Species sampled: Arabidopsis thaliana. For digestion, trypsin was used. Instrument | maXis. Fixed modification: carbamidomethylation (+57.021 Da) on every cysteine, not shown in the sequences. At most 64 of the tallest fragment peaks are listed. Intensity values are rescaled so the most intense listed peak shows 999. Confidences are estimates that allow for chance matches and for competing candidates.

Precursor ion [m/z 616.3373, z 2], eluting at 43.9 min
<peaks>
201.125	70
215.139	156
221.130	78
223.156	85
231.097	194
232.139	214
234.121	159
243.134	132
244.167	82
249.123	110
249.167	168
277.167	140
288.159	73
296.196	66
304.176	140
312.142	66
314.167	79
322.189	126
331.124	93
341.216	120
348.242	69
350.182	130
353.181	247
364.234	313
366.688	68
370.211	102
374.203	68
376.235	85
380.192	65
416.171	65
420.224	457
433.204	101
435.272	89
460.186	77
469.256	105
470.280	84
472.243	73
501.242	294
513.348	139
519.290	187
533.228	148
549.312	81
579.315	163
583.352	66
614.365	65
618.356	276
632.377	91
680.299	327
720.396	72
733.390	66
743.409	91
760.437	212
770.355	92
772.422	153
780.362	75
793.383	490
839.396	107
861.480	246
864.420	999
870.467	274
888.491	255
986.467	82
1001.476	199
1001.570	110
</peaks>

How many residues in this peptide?
It has 10 residues.

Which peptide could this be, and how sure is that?
TEIQQLVWSK (99%)

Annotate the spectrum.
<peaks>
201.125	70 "?"
215.139	156 "?"
221.130	78 "?"
223.156	85 "?"
231.097	194 "b2"
232.139	214 "?"
234.121	159 "?"
243.134	132 "?"
244.167	82 "?"
249.123	110 "?"
249.167	168 "?"
277.167	140 "?"
288.159	73 "?"
296.196	66 "?"
304.176	140 "?"
312.142	66 "?"
314.167	79 "?"
322.189	126 "?"
331.124	93 "?"
341.216	120 "internal QLV"
348.242	69 "?"
350.182	130 "?"
353.181	247 "?"
364.234	313 "?"
366.688	68 "?"
370.211	102 "?"
374.203	68 "?"
376.235	85 "?"
380.192	65 "?"
416.171	65 "?"
420.224	457 "y3"
433.204	101 "?"
435.272	89 "?"
460.186	77 "?"
469.256	105 "?"
470.280	84 "?"
472.243	73 "b4"
501.242	294 "?"
513.348	139 "?"
519.290	187 "y4"
533.228	148 "?"
549.312	81 "?"
579.315	163 "?"
583.352	66 "?"
614.365	65 "y5-H2O"
618.356	276 "?"
632.377	91 "y5"
680.299	327 "?"
720.396	72 "?"
733.390	66 "?"
743.409	91 "y6-NH3"
760.437	212 "y6"
770.355	92 "?"
772.422	153 "?"
780.362	75 "?"
793.383	490 "?"
839.396	107 "?"
861.480	246 "?"
864.420	999 "?"
870.467	274 "y7-H2O"
888.491	255 "y7"
986.467	82 "?"
1001.476	199 "?"
1001.570	110 "y8"
</peaks>

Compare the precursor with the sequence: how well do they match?
The calculated m/z equals 616.3377; accordingly, the error equals -0.6 ppm.

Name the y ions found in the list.
y3, y4, y5, y6, y7 and y8.

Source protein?
187-kDa microtubule-associated protein AIR9 (AIR9, F4IIU4), residues 1401 to 1410 (shared; other genes: 1).